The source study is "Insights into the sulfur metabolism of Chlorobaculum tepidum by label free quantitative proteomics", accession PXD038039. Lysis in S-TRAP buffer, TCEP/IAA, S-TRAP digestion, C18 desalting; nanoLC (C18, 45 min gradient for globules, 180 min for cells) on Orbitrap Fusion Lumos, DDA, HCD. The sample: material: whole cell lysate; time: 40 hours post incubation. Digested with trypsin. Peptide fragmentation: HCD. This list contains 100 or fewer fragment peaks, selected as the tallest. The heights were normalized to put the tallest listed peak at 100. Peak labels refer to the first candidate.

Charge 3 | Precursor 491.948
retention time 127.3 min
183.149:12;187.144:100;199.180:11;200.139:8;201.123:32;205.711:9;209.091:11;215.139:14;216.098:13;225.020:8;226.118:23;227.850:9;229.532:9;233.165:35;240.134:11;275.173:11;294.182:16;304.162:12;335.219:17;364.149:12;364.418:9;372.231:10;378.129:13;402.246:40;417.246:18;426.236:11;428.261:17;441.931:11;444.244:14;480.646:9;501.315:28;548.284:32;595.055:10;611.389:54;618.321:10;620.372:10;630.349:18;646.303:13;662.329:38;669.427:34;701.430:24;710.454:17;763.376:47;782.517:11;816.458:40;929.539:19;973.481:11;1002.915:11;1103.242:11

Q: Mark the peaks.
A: 187.144 a2, 816.458 y7, 402.246 y3, 501.315 y4, 701.430 y6, 929.539 y8, 630.349 y11(2+), 444.244 LSDK internal, 215.139 b2

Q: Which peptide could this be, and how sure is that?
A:
* TLSDKIDSLVLNR | 98%

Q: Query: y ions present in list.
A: y3, y4, y6, y7, y8 and y11.

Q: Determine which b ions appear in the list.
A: b2.

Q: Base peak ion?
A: m/z 187.144, ion a2, the first 2 residues (TL), charge 1+, minus CO.

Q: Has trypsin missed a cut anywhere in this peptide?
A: The number of missed sites is 1: after K5.